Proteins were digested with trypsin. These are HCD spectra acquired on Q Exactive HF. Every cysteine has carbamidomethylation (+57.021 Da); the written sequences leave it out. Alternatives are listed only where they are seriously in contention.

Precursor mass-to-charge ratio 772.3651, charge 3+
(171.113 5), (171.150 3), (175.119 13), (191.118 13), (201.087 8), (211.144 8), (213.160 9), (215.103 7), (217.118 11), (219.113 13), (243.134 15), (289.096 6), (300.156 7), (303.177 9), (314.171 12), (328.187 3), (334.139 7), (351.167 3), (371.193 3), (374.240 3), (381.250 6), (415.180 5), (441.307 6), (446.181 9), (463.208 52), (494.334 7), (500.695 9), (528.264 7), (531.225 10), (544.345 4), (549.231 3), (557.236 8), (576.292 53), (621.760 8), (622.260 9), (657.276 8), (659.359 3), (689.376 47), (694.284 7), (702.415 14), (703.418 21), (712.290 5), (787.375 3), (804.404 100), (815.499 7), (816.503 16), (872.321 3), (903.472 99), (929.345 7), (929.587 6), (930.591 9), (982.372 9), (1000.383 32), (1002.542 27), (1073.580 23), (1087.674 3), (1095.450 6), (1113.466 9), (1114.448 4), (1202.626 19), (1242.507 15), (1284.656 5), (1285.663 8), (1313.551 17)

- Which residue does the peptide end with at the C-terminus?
  R = arginine.

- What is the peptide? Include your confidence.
  AFDQSYCGAIEAVVDLICQR
Confidence: almost certain

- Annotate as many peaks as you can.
  internal-AV	171.113
y1	175.119
a2	191.118
internal-EA	201.087
internal-VD	215.103
b2	219.113
internal-IE	243.134
internal-CQ	289.096
internal-EAV	300.156
y2	303.177
internal-AIE	314.171
internal-VDL	328.187
b3	334.139
internal-GAIE	371.193
y3-17	446.181
y3	463.208
b5-18	531.225
b5	549.231
y4	576.292
y5	689.376
b6-18	694.284
b6	712.290
y6-17	787.375
y6	804.404
b7	872.321
y7	903.472
b8	929.345
b9-18	982.372
b9	1000.383
y8	1002.542
y9	1073.580
b10-18	1095.450
b10	1113.466
y10	1202.626
b11	1242.507
b12	1313.551

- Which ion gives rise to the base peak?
  The peak at m/z 804.404 is y6: the last 6 residues (DLICQR), charge 1+.